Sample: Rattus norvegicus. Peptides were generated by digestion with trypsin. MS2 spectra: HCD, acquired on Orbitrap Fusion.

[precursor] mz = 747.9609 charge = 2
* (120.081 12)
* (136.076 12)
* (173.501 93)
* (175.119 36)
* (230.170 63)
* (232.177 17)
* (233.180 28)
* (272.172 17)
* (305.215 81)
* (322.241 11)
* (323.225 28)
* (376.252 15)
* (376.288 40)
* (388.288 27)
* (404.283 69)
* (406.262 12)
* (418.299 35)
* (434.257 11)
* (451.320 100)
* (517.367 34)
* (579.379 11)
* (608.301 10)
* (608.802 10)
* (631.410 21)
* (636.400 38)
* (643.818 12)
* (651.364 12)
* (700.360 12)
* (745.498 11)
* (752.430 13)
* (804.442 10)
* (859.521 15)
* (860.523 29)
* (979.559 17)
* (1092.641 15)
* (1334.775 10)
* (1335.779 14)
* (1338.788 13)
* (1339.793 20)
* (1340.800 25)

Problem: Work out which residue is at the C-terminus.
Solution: Lysine, written K.

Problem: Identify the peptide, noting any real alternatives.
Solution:
* [TMTpro]-VINIDGQK[TMTpro]: high

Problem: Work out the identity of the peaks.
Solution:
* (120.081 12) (?)
* (136.076 12) (?)
* (173.501 93) (?)
* (175.119 36) (?)
* (230.170 63) (?)
* (232.177 17) (?)
* (233.180 28) (?)
* (272.172 17) (?)
* (305.215 81) (whole tag)
* (322.241 11) (?)
* (323.225 28) (?)
* (376.252 15) (?)
* (376.288 40) (a1)
* (388.288 27) (?)
* (404.283 69) (b1)
* (406.262 12) (?)
* (418.299 35) (?)
* (434.257 11) (?)
* (451.320 100) (y1)
* (517.367 34) (b2)
* (579.379 11) (y2)
* (608.301 10) (?)
* (608.802 10) (?)
* (631.410 21) (b3)
* (636.400 38) (y3)
* (643.818 12) (?)
* (651.364 12) (?)
* (700.360 12) (?)
* (745.498 11) (?)
* (752.430 13) (?)
* (804.442 10) (?)
* (859.521 15) (b5)
* (860.523 29) (?)
* (979.559 17) (?)
* (1092.641 15) (?)
* (1334.775 10) (?)
* (1335.779 14) (?)
* (1338.788 13) (?)
* (1339.793 20) (?)
* (1340.800 25) (?)

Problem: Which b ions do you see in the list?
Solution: b1, b2, b3 and b5.

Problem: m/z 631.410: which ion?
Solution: For m/z 631.410, the assignment is b3: the first 3 residues (VIN), charge 1+.